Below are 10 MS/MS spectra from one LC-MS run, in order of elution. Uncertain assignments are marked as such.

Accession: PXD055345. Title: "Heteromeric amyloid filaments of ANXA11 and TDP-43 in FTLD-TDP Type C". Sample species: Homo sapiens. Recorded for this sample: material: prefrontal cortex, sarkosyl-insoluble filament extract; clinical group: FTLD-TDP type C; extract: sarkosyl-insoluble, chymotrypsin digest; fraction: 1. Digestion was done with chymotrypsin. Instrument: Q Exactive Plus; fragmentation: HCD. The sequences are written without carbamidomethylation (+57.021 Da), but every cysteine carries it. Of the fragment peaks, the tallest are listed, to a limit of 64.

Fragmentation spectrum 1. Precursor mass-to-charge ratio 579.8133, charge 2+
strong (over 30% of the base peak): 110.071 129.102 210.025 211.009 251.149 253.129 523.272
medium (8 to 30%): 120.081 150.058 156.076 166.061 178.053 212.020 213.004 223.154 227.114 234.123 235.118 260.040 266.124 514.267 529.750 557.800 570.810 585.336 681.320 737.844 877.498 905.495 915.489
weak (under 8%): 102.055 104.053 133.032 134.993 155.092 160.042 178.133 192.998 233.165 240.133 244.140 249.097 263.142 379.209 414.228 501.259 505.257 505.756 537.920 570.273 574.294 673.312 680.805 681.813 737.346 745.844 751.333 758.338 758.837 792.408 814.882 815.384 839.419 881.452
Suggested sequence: SRTQTPRAEL (70%)
Neutral mass: 1157.612 Da
Explained peaks:
b9++: 514.267
y8+: 915.489
b2-NH3+: 227.114
y5+: 585.336
p-H2O++: 570.810
b7++: 414.228
b9-NH3++: 505.756
b5+: 574.294
immonium E: 102.055
b8-NH3+: 881.452
b2+: 244.140
b9-H2O++: 505.257

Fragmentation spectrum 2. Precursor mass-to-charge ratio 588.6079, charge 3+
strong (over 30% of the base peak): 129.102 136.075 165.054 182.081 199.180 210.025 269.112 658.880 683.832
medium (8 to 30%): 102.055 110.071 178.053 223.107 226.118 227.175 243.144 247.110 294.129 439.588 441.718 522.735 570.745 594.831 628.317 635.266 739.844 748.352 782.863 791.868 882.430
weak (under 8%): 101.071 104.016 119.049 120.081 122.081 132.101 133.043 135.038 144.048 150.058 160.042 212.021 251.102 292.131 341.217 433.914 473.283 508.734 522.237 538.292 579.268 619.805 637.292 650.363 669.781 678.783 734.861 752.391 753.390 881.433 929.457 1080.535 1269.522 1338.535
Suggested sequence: LINKDETEHTGQESY (98%)
Calculated monoisotopic mass: 1762.8010 Da; Explained intensity: 45%; Neutral mass: 1762.802 Da; Order not shown by the fragments: K4-H9, T10-G11
Explained peaks:
y1+: 182.081
immonium Y: 136.075
a2+: 199.180
y2+: 269.112
b12++: 683.832
b13++: 748.352
b2+: 227.175
immonium H: 110.071
immonium E: 102.055
b14-H2O++: 782.863
b14++: 791.868
int. NK: 243.144
b13-NH3++: 739.844
immonium Q: 101.071
b3+: 341.217
y2-H2O+: 251.102
b9+: 1080.535
b11++: 619.805

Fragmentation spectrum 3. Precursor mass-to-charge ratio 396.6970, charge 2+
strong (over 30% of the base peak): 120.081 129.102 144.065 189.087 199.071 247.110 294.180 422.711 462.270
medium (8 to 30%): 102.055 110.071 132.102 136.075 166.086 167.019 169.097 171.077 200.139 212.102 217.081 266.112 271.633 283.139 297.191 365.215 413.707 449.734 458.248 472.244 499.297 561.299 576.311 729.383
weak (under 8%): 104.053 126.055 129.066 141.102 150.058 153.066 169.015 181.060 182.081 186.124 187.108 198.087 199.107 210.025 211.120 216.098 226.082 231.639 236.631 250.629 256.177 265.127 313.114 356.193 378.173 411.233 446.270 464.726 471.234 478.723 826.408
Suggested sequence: DTNPAKF (95%)
Calculated monoisotopic mass: 791.3814 Da; Explained intensity: 37%; Neutral mass: 791.379 Da; Order not shown by the fragments: D1-T2
Explained peaks:
y4+: 462.270
a2+: 189.087
y2+: 294.180
immonium F: 120.081
b2-H2O+: 199.071
b2+: 217.081
int. PAK: 297.191
y1+: 166.086
y5+: 576.311
int. NPA: 283.139
y3+: 365.215
y4++: 231.639
b3-H2O+: 313.114
int. NPAK: 411.233

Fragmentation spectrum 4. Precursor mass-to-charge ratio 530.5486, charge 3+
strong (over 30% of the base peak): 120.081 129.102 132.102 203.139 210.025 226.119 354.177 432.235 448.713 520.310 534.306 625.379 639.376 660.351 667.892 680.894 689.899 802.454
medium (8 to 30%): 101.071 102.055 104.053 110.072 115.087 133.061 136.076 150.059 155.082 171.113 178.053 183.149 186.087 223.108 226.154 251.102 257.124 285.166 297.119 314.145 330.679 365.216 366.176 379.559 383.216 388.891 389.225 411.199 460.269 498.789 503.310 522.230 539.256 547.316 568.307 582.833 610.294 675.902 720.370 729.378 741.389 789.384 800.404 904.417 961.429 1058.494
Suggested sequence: no reliable match
Neutral mass: 1588.624 Da

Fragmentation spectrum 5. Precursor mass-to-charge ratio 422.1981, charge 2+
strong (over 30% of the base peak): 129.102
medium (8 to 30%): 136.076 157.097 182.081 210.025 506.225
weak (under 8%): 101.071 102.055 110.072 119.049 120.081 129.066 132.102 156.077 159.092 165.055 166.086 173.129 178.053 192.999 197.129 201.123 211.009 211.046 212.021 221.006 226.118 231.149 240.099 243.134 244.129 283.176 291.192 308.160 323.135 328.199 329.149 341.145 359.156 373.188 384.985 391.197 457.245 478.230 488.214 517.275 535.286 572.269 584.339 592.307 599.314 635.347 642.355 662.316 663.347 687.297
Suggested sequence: GVDDKFY (90%)
Calculated monoisotopic mass: 842.3810 Da; Explained intensity: 65%; Neutral mass: 842.382 Da; Order not shown by the fragments: G1-V2
Explained peaks:
a2+: 129.102
immonium Y: 136.076
int. DDKF: 506.225
y1+: 182.081
b2+: 157.097
immonium F: 120.081
int. DDK: 359.156
y5+: 687.297
a3+: 244.129
y2+: 329.149
y3+: 457.245
y4+: 572.269
int. DKF: 391.197
b6+: 662.316

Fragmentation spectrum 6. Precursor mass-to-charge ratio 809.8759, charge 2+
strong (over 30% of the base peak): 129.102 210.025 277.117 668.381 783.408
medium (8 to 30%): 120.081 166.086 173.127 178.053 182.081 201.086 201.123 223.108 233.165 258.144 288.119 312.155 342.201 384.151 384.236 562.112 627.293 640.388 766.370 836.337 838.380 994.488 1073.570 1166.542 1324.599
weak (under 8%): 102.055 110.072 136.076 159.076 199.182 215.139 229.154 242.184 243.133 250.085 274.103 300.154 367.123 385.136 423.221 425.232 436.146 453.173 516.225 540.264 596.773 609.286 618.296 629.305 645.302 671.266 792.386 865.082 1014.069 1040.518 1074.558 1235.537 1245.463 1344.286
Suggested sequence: RQVNGIDPNGDSAEF (99%)
Calculated monoisotopic mass: 1617.7383 Da; Explained intensity: 44%; Neutral mass: 1617.737 Da; Order not shown by the fragments: R1-V3, N4-I6, P8-N9, G10-D11
Explained peaks:
b7+: 783.408
b6+: 668.381
y2-H2O+: 277.117
int. DPNG: 384.151
b11+: 1166.542
b9+: 994.488
y1+: 166.086
b3+: 384.236
immonium F: 120.081
b12++: 627.293
b7-NH3+: 766.370
a6+: 640.388
y8+: 836.337
b13+: 1324.599
int. SAE: 288.119
immonium E: 102.055
y12+: 1235.537
int. DSA: 274.103
b12-H2O++: 618.296

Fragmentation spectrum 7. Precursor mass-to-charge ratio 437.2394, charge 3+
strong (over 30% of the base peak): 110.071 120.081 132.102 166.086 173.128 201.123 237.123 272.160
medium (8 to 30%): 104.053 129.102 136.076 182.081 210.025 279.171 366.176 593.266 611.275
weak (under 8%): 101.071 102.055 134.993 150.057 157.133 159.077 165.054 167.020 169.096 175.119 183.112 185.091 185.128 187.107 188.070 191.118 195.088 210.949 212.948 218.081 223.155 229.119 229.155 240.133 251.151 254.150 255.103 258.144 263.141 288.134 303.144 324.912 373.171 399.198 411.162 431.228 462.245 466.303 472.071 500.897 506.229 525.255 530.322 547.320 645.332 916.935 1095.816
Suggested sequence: unidentified
Neutral mass: 1308.696 Da

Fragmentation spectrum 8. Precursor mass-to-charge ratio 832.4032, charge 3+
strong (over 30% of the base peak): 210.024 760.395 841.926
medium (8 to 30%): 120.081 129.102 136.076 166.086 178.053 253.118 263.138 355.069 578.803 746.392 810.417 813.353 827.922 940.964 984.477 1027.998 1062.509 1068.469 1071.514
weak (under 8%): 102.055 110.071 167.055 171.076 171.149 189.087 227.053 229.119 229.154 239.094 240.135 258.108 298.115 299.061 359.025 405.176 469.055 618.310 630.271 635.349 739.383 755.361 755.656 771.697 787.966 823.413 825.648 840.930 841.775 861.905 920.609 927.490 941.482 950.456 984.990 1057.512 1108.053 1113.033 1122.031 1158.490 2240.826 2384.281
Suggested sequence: RPVSASRSSLDLSYYPTSSSTSF (90%)
Calculated monoisotopic mass: 2494.1976 Da; Explained intensity: 47%; Neutral mass: 2494.188 Da; Order not shown by the fragments: R1-D11, S13-Y14, P16-T17
Explained peaks:
b15++: 841.926
b14++: 760.395
immonium F: 120.081
y2+: 253.118
b11++: 578.803
y8+: 813.353
b17++: 940.964
immonium Y: 136.076
b20-H2O++: 1062.509
b18++: 984.477
b19++: 1027.998
y1+: 166.086
b20++: 1071.514
b21++: 1122.031
int. TS: 189.087
int. TS-H2O: 171.076
b21-H2O++: 1113.033
b12++: 635.349

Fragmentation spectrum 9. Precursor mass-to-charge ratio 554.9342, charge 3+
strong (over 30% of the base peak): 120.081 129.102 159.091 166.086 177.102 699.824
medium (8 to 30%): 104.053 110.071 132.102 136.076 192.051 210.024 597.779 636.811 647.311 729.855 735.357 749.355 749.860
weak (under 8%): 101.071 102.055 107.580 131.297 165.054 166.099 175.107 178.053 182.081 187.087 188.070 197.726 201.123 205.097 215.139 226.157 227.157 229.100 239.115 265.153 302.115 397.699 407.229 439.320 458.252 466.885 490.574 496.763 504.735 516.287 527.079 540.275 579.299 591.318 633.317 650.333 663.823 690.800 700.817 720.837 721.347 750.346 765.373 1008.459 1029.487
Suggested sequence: GFWDKDKSRYDVF (95%)
Calculated monoisotopic mass: 1661.7838 Da; Explained intensity: 57%; Neutral mass: 1661.781 Da; Order not shown by the fragments: G1-F2, D6-D11
Explained peaks:
immonium F: 120.081
a2+: 177.102
y1+: 166.086
b11++: 699.824
immonium W: 159.091
y11++: 729.855
immonium Y: 136.076
b12++ isotope: 749.860
y10++: 636.811
b12++: 749.355
b2+: 205.097
y8+: 1029.487
y9++: 579.299
y11-NH3++: 721.347
y2+: 265.153
y11-H2O++: 720.837
b2-H2O+: 187.087
int. WD: 302.115

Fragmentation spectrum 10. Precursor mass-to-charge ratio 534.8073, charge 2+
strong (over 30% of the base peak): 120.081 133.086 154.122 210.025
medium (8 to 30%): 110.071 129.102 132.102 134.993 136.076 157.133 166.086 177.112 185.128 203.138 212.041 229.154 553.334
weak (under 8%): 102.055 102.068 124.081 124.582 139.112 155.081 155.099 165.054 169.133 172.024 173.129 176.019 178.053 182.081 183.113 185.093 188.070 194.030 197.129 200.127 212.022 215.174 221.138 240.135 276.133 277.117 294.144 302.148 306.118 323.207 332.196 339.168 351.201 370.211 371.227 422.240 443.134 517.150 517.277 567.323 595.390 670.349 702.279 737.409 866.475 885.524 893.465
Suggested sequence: ALFPSPGPVAL (95%)
Calculated monoisotopic mass: 1067.6015 Da; Explained intensity: 27%; Neutral mass: 1067.600 Da; Order not shown by the fragments: A1-L2, P4-S5, P6-G7, P8-V9
Explained peaks:
immonium F: 120.081
y1+: 132.102
a2+: 157.133
b2+: 185.128
y6+: 553.334
y2+: 203.138
int. PGPVA: 422.240
int. PGPV: 351.201
b7+: 670.349
b9+: 866.475
int. PSPG: 339.168
b3+: 332.196